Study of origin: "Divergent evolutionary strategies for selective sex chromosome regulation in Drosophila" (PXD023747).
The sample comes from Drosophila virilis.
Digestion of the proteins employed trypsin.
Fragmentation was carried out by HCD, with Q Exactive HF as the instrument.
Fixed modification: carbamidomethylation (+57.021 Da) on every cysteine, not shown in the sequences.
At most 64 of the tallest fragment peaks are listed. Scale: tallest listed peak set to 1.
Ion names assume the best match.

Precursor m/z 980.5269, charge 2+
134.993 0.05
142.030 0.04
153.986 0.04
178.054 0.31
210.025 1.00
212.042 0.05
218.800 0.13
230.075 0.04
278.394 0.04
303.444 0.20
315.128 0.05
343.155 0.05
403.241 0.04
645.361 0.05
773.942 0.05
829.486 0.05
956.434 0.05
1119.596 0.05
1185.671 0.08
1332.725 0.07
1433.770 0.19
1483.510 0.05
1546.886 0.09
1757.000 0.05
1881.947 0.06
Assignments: 645.36: y6, 829.49: y8 +AL, 1185.67: y11 +DQL, 1332.73: y12 +F, 1433.77: y13 +T, 1546.89: y14 +L, 773.94: y14(2+), 315.13: b4
Likeliest peptide: AGGEVLTFDQLALRSPTGK
Match probability: 90%
Intensity explained: 22%
Bond coverage: 7 of 18
Taxon: Drosophila virilis
Observed mass: 1959.039 Da